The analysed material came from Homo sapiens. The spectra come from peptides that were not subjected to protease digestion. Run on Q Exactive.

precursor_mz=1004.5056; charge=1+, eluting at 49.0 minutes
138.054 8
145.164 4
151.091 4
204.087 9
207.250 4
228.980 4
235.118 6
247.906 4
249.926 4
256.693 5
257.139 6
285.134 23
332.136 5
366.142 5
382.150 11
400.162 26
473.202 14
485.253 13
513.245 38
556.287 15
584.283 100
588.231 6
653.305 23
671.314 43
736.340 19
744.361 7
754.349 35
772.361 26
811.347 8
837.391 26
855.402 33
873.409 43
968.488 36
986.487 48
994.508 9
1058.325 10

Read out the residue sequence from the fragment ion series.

Precursor m/z = 1004.5056, charge = 1+, neutral mass = 1003.498 Da.

Beginning at a proton (1.007), read the b ions from the N-terminus:
b2 285.134: +284.127 = a gap (could be F + H, in either order)
b3 400.162: +115.028 = D
b4 513.245: +113.083 = L/I
b5 584.283: +71.038 = A
b6 671.314: +87.031 = S
b7 772.361: +101.047 = T
b8 873.409: +101.048 = T
Taking water and the last b ion from MH+ leaves 113.09 = L/I

Putting the steps together: (284.127 Da)DLASTTL. This is not a full sequence. Leu and Ile weigh the same, so both are written L.

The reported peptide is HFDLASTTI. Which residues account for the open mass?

284.127 Da is HF, whose residues add up to 284.127.
The peptide's calculated mass is 1003.497 Da.

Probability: 0.99
Marked peaks:
- b(2)+, 285.134
- b(3)+, 400.162
- b(4)+, 513.245
- b(5)+, 584.283
- b(6)+, 671.314
- b(7)+, 772.361
- b(8)+, 873.409
- b(6)-H2O+, 653.305
- b(7)-H2O+, 754.349
- b(8)-H2O+, 855.402
- a(2)+, 257.139
- a(4)+, 485.253
- a(5)+, 556.287
- a(7)+, 744.361
- precursor-H2O+, 986.487